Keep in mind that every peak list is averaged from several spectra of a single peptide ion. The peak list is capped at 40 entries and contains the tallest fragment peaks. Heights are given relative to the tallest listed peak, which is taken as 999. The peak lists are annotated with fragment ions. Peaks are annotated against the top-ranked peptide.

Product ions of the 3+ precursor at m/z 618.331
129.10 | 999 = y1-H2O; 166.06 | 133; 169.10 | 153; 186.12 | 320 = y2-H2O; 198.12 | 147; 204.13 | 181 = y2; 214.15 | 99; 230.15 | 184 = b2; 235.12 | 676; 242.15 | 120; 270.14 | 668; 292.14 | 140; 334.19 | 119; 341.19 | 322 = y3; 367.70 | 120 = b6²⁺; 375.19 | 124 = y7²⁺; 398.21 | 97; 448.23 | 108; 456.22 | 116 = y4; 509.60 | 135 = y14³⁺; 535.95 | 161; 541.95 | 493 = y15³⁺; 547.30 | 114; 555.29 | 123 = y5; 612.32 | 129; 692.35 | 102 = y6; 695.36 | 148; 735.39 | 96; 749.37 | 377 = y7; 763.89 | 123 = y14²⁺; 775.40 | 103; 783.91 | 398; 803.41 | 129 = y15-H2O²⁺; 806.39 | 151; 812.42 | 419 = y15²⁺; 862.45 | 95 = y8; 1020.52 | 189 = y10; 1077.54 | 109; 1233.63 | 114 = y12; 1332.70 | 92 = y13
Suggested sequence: TKPH(+57.02)VNVGTIGHVDHGK (strong)
Mods: carbamidomethylation on H4
Molecular formula: C80H129N27O24
Intensity explained: 55%
Cleavages seen: 13 of 16
Order not fixed by the main ion series: T1-K2, G8-T9, G16-K17

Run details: Species of origin: Escherichia coli. Fragmentation was done with HCD.